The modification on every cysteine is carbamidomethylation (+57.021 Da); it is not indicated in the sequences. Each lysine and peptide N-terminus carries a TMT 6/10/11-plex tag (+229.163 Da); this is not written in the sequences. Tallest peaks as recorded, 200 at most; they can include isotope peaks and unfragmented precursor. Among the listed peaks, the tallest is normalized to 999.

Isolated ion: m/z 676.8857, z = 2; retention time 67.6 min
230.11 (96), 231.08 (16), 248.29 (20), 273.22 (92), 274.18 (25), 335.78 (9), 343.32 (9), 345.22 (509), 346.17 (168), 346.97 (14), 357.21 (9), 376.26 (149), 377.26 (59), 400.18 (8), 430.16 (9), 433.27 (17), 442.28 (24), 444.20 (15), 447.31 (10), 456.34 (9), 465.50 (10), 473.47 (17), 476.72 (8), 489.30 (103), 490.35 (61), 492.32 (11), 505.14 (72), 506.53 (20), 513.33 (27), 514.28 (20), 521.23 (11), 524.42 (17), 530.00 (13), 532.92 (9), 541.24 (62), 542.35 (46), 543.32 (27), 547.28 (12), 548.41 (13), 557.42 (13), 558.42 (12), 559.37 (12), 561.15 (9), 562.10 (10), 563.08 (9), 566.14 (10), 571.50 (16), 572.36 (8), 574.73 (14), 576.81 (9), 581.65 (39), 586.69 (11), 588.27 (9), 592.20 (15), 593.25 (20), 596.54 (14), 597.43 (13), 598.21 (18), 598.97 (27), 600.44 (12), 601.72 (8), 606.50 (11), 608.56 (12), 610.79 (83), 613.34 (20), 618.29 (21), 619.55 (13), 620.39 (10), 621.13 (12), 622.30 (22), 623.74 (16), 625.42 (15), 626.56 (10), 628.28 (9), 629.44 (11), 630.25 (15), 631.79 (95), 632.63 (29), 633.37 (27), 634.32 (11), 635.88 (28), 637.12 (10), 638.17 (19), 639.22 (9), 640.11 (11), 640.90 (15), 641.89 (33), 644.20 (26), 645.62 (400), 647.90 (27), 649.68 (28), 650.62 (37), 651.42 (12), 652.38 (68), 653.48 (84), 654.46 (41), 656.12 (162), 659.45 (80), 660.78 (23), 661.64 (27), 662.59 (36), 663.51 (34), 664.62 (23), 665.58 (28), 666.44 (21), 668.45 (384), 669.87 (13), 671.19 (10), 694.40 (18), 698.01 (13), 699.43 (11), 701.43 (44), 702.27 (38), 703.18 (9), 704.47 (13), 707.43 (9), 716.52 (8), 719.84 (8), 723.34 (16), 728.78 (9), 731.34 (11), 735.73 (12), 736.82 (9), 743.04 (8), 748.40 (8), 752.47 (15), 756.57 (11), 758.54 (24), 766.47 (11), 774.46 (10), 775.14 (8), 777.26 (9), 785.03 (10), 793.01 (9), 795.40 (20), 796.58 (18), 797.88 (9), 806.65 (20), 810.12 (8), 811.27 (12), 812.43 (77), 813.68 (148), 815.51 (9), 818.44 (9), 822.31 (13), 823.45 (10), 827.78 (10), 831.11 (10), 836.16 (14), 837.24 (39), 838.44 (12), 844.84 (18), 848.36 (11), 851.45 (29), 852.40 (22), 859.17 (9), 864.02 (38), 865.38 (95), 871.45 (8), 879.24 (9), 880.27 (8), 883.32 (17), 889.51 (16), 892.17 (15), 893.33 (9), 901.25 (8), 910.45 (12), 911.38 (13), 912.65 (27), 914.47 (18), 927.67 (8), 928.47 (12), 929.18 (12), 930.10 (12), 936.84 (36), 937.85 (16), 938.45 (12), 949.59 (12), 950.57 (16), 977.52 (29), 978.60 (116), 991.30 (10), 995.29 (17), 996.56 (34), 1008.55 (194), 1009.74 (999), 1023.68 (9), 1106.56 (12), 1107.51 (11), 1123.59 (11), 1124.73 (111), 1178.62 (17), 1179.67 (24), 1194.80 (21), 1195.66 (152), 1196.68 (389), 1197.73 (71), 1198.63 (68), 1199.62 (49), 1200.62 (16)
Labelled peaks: 345.22 (b_1), 1008.55 (y_6), 376.26 (y_1), 489.30 (y_2), 812.43 (y_4), 652.38 (y_3), 541.24 (b_3), 701.43 (b_4), 977.52 (b_6), 513.33 (a_3), 442.28 (b_2), 795.40 (y_4-NH3)
Potential peptides:
1. DPVCYLK 98%
Mods: only the fixed ones
Elemental formula: C56[13C]8H103N11[15N]2O16S
Monoisotopic mass: 1351.7576 Da
Precursor mass error: -0.5 ppm
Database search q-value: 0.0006
Organism: Homo sapiens
Measured neutral mass: 1351.757 Da
Order not fixed by the main ion series: none

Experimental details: The sample is from Homo sapiens. Conditions of this sample: material: bronchoalveolar lavage fluid supernatant; mixed groups: active TB pretreatment and end of treatment in one TMT set; extract: albumin and IgG depleted, C18 StageTip fractionated peptides; fraction: fraction 6. Enzyme used for proteolysis: trypsin. Recorded with CID fragmentation (instrument: Orbitrap Fusion Lumos). Fragment m/z values are accurate only to about 0.5.